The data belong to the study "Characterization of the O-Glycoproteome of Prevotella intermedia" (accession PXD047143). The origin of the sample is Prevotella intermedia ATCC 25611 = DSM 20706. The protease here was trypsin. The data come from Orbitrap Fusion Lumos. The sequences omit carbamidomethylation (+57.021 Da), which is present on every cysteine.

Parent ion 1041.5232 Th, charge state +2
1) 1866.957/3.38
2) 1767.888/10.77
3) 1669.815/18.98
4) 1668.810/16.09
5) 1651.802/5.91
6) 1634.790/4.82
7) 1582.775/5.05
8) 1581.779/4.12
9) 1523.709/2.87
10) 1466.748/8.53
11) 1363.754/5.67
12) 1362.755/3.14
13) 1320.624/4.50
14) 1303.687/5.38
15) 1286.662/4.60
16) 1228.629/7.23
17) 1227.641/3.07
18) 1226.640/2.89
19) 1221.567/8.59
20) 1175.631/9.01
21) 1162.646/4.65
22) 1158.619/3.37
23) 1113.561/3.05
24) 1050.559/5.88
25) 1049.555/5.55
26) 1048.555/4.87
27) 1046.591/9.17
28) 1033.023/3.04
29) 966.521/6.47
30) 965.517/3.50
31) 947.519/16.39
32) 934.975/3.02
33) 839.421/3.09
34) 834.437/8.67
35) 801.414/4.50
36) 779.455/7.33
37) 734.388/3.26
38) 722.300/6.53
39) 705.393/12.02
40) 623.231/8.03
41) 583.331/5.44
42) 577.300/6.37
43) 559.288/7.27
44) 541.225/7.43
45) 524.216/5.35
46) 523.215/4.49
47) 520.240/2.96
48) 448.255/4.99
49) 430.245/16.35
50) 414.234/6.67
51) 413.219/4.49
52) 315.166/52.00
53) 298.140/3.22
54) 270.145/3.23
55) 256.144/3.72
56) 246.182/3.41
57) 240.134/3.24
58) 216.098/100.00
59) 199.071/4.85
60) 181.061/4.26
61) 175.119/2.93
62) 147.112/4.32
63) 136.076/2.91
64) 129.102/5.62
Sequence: SQVVSDYQEVLEKEW[Oxidation]VK (90%)
Mods: oxidation on W15
Precursor mass error: +0.1 ppm
Share of listed intensity explained: 68%
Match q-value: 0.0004
Stretches of unproven order: S1-Q2
Interpreted peaks: y1-H2O 129.102 | immonium Y 136.076 | y1 147.112 | b2-NH3 199.071 | b2 216.098 | y2 246.182 | b3-NH3 298.140 | b3 315.166 | b4 414.234 | y3-H2O 430.245 | y3 448.255 | internal-YQEV 520.240 | y4-H2O 559.288 | y4 577.300 | y5 705.393 | y6 834.437 | y7 947.519 | y8 1046.591 | y9 1175.631 | y10-NH3 1286.662 | y10 1303.687 | y11 1466.748 | y12 1581.779 | y12 13C 1582.775 | b14 1634.790 | y13 1668.810 | y13 13C 1669.815 | y14 1767.888 | y15 1866.957